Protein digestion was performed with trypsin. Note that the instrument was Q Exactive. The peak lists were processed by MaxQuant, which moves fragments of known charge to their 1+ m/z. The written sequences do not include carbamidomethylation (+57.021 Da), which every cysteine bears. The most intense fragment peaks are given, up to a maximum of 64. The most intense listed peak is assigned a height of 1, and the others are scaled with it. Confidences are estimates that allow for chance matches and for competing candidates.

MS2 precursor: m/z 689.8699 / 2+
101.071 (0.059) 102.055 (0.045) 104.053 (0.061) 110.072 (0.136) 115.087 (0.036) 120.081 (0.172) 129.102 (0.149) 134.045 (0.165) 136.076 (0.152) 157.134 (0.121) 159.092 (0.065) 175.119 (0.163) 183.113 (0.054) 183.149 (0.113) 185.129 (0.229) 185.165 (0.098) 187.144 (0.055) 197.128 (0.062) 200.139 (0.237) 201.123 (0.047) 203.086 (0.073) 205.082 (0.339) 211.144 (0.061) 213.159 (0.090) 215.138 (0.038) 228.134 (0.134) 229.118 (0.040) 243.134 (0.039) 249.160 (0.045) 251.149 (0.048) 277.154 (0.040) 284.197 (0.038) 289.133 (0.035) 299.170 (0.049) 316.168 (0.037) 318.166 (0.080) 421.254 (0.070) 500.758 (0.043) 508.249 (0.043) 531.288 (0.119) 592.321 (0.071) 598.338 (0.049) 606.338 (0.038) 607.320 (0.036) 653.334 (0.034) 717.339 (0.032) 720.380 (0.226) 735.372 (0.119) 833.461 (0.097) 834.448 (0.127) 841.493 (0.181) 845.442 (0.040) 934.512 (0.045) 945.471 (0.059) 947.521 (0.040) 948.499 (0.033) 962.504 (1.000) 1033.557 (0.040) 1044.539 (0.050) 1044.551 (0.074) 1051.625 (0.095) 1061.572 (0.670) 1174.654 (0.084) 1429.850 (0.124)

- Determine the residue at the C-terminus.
  Aspartate, symbol D.

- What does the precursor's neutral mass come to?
  1377.725 Da, found by subtracting 1.00728 from the m/z and multiplying the difference by 2.

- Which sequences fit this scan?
  NINIHQLEVLAD
Certainty: secure

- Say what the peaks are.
  134.045 (y1); 205.082 (y2); 318.166 (y3); 228.134 (b2); 592.321 (b5); 720.380 (b6); 833.461 (b7); 962.504 (b8); 1061.572 (b9); 531.288 (b9^2); 1174.654 (b10); 945.471 (b8-NH3); 1044.551 (b9-NH3); 200.139 (a2); 934.512 (a8); 157.134 (internal-LA-CO); 185.129 (internal-LA); 185.165 (internal-VL-CO); 201.123 (internal-EV-CO); 213.159 (internal-VL); 215.138 (internal-LE-CO); 229.118 (internal-EV); 243.134 (internal-LE); 251.149 (internal-IH); 284.197 (internal-VLA); 508.249 (internal-HQLE); 101.071 (Imm-Q); 102.055 (Imm-E); 110.072 (Imm-H)

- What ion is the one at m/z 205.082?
  The peak at m/z 205.082 belongs to y2, i.e. the last 2 residues (AD), charge 1+.

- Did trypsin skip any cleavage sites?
  The peptide contains none.

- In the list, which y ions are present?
  y1, y2 and y3.